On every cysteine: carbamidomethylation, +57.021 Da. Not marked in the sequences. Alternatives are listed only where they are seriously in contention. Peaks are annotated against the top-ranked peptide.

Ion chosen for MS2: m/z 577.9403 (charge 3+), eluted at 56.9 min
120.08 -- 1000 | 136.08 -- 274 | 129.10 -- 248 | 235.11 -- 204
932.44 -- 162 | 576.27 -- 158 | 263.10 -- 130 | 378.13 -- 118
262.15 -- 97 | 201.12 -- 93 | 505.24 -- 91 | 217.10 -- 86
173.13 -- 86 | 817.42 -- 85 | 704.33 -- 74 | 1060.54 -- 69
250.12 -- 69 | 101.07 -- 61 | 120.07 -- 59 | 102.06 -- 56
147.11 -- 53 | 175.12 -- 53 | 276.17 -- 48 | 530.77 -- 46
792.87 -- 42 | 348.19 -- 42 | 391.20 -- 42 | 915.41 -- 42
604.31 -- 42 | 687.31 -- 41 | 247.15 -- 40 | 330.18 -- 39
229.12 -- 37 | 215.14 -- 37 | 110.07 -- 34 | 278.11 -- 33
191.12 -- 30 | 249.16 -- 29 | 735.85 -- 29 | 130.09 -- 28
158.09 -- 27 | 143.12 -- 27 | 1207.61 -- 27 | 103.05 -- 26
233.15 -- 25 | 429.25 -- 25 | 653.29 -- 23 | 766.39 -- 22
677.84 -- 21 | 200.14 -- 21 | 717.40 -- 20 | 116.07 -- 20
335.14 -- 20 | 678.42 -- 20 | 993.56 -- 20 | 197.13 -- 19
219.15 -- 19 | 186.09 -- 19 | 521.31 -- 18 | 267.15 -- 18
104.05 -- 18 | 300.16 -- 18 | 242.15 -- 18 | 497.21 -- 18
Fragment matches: 175.12 y1; 262.15 y2; 391.20 y3; 505.24 y4; 576.27 y5; 704.33 y6; 817.42 y7; 932.44 y8; 1060.54 y9; 530.77 y9++; 1207.61 y10; 604.31 y10++; 677.84 y11++; 792.87 y13++; 263.10 b2; 378.13 b3; 158.09 y1-NH3; 687.31 y6-NH3; 915.41 y8-NH3; 235.11 a2; 186.09 int. AN; 201.12 int. DL-CO; 229.12 int. DL; 242.15 int. LQ; 276.17 int. FK; 101.07 imm(Q); 102.06 imm(E); 120.08 imm(F)
Best match: FDDFFKDLQANESR (0.99)
Molecular formula: C77H110N20O26; Share of listed intensity explained: 64%; Bonds covered: 13 of 13; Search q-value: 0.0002; Observed mass: 1730.799 Da

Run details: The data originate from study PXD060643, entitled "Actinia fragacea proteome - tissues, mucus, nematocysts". The sample was obtained from Actinia fragacea. Conditions of this sample: extract: SDT buffer protein extract, trypsin digest. Proteolytic enzyme: trypsin. The peptide ions were fragmented by HCD; the mass spectrometer was Q Exactive HF.